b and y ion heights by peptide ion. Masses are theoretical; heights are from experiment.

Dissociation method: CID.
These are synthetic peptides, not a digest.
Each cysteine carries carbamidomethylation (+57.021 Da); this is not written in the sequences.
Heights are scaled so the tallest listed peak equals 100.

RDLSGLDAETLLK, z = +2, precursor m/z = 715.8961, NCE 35
260.197   15.0 "y2+"
272.135   6.0 "b2+"
321.682   2.0 "b6++"
373.281   7.0 "y3+"
379.196   2.0 "b7++"
385.219   4.0 "b3+"
395.221   2.0 "y7++"
414.714   9.0 "b8++"
451.763   1.0 "y8++"
472.251   8.0 "b4+"
474.329   33.0 "y4+"
479.235   7.0 "b9++"
480.274   2.0 "y9++"
529.273   23.0 "b5+"
580.332   3.0 "y11++"
586.301   11.0 "b11++"
603.371   10.0 "y5+"
637.846   4.0 "y12++"
642.357   27.0 "b6+"
674.408   56.0 "y6+"
757.384   100.0 "b7+"
789.435   11.0 "y7+"
828.421   25.0 "b8+"
902.519   5.0 "y8+"
957.464   54.0 "b9+"
959.541   7.0 "y9+"
1046.573   10.0 "y10+"
1058.511   37.0 "b10+"
1159.657   10.0 "y11+"
1171.595   73.0 "b11+"
1274.684   5.0 "y12+"
1284.679   65.0 "b12+"

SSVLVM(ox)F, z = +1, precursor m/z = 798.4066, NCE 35
274.140   5.0 "b3+"
313.122   30.0 "y2+"
387.224   28.0 "b4+"
412.190   44.0 "y3+"
486.292   100.0 "b5+"
525.274   32.0 "y4+"
624.343   25.0 "y5+"
633.328   95.0 "b6+"

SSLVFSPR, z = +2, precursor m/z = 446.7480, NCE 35
175.119   4.0 "y1+"
272.172   5.0 "y2+"
288.155   16.0 "b3+"
359.204   51.0 "y3+"
387.224   50.0 "b4+"
403.232   1.0 "y7++"
506.272   100.0 "y4+"
534.292   14.0 "b5+"
605.341   37.0 "y5+"
621.324   3.0 "b6+"
718.425   11.0 "y6+"

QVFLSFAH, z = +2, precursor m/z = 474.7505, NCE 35
156.077   7.0 "y1+"
227.114   8.0 "y2+"
228.134   10.0 "b2+"
374.182   30.0 "y3+"
375.203   10.0 "b3+"
461.214   100.0 "y4+"
488.287   3.0 "b4+"
574.298   23.0 "y5+"
575.319   7.0 "b5+"
721.367   30.0 "y6+"
722.387   14.0 "b6+"
793.424   4.0 "b7+"